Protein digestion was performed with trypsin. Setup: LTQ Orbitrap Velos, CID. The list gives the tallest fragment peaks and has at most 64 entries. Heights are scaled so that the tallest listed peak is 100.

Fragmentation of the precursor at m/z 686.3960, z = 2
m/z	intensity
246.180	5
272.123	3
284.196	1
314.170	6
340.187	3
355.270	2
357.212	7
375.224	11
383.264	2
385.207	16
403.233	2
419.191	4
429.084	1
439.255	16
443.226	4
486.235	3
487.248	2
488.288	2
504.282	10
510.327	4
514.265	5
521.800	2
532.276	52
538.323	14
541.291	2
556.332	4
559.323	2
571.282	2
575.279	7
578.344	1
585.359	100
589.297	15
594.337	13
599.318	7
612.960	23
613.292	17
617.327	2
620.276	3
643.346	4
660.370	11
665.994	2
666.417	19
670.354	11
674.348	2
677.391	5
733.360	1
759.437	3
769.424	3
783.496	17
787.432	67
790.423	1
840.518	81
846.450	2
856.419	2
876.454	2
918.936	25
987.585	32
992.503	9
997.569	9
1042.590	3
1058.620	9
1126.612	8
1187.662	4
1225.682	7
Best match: IAQ(deam)AFGVVPIEVK
ID confidence: secure, 99%
Modifications: deamidation on Q3 | Calculated monoisotopic mass: 1370.7810 Da | Intensity explained: 76% | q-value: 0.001 | Precursor neutral mass: 1370.777 Da
Peak assignments: 585.359 [y5], 840.518 [y8], 787.432 [b8], 532.276 [b5], 987.585 [y9], 666.417 [y6-H2O], 783.496 [y7], 385.207 [b4], 439.255 [int. VPIE], 589.297 [b6], 594.337 [y11(2+)], 670.354 [b7-H2O], 375.224 [y3], 504.282 [a5], 1058.620 [y10], 997.569 [b10], 1126.612 [b11], 357.212 [y3-H2O], 1225.682 [b12], 314.170 [b3], 246.180 [y2], 677.391 [prec-H2O(2+)], 514.265 [b5-H2O], 1187.662 [y11], 419.191 [int. AQ(deam)AF], 769.424 [b8-H2O], 340.187 [int. PIE], 272.123 [int. AQ(deam)A], 759.437 [a8], 571.282 [b6-H2O], 403.233 [int. FGVV]